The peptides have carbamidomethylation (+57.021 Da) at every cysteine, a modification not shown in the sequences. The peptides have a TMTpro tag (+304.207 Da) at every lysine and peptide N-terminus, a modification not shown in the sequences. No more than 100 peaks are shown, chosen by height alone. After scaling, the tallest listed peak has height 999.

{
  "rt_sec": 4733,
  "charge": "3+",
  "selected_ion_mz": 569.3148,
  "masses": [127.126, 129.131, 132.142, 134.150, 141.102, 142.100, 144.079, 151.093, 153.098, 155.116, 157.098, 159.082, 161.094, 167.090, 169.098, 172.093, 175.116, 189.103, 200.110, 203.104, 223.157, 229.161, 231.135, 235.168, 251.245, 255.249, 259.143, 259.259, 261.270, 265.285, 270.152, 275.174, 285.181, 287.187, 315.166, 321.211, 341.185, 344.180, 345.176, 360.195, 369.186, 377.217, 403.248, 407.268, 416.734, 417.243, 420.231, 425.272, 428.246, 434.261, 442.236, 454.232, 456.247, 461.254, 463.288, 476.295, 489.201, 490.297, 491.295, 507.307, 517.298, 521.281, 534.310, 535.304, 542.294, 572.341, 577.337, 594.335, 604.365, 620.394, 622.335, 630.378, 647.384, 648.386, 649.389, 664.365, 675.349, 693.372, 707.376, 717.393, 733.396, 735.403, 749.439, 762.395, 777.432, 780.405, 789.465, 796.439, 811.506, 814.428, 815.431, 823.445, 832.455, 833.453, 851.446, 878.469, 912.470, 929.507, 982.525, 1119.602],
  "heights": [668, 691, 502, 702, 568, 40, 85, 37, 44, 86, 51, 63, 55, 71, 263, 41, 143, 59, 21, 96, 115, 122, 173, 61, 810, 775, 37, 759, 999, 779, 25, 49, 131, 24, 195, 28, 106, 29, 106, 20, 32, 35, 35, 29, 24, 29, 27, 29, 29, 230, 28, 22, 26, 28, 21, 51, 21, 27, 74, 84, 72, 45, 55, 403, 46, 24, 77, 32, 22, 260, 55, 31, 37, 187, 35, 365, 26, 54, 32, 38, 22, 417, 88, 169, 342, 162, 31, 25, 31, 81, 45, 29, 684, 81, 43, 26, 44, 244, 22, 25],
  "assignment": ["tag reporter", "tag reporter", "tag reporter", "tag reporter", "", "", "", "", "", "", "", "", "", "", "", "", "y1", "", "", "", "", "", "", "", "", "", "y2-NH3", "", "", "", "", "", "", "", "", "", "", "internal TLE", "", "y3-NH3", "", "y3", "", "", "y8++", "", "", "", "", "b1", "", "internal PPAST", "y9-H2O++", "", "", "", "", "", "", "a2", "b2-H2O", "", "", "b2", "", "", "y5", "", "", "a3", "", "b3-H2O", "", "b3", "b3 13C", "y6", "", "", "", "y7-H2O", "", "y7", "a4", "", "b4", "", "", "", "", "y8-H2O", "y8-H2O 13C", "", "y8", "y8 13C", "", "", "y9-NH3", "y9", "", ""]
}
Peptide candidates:
1. ETLEPPASTVTTR [99%]
Mods: only the fixed ones; Precursor mass error: +0.4 ppm; Matched intensity: 45%; Bonds covered: 10 of 12; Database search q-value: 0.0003; Organism: Cricetulus griseus; Measured neutral mass: 1704.923 Da

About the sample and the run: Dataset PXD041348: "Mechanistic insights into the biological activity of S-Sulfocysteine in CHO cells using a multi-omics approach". The sample was sourced from Cricetulus griseus. Experimental condition: run type: fraction series; strain: CHO-K1 GS; material: cells; extract: tryptic peptides, high pH reversed-phase fraction; fraction: fraction 1. enzyme=trypsin. The spectra were recorded on timsTOF Pro.